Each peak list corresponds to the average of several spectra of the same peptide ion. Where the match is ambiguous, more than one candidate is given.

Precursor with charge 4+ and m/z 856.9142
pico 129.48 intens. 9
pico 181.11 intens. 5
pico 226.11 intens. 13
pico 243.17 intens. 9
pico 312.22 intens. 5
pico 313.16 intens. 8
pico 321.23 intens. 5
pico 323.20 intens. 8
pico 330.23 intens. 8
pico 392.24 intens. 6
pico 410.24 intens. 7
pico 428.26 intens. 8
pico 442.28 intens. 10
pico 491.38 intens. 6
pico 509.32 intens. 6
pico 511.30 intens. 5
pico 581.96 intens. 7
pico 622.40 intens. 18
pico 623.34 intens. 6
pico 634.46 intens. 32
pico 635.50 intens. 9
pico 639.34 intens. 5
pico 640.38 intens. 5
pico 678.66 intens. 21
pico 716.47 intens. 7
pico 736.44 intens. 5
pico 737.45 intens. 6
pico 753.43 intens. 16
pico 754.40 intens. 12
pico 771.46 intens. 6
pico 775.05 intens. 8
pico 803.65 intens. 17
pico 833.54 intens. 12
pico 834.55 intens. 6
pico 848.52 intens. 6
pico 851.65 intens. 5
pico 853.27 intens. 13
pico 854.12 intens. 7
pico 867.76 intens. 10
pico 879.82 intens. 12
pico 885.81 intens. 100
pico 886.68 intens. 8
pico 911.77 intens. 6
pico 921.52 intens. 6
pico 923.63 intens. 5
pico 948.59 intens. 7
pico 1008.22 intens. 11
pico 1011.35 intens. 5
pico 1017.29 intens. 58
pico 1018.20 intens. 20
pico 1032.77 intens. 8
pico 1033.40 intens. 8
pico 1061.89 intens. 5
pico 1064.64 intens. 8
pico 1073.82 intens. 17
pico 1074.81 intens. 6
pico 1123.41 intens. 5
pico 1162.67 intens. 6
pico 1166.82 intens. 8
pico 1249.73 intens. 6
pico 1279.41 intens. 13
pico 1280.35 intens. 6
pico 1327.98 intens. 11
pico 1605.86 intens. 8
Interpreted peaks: 243.17 [b2], 312.22 [b3-H2O], 313.16 [b3-NH3], 321.23 [y3], 330.23 [b3], 410.24 [b4-NH3], 511.30 [b5-NH3], 581.96 [y11^2], 634.46 [y6], 635.50 [y6 isotope], 639.34 [b6-H2O], 678.66 [y20^3], 753.43 [b7-H2O], 771.46 [b7], 803.65 [y16^2], 833.54 [y8], 834.55 [y8 isotope], 853.27 [y25^3], 867.76 [y17^2], 885.81 [y26^3], 923.63 [y27^3], 948.59 [y9], 1008.22 [y20-H2O^2], 1017.29 [y20^2], 1032.77 [y30^3], 1073.82 [y21^2], 1166.82 [y23^2], 1249.73 [y12], 1279.41 [y25^2], 1327.98 [y26^2], 1605.86 [y16]
Peptide: QNSPTENPPQSVLPSDKPSATSVDDAKPSESSK 0.99
Molecular formula: C142H230N40O58
Intensity explained: 64%
Order not shown by the fragments: Q1-N2, P4-E6, P9-Q10, S11-V12, P14-D16, P18-T21, V23-D24, A26-K27, P28-E30, S31-K33

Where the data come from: The sample was taken from Zea mays. The spectra were recorded with HCD fragmentation. Fragment tolerance: 0.5 m/z.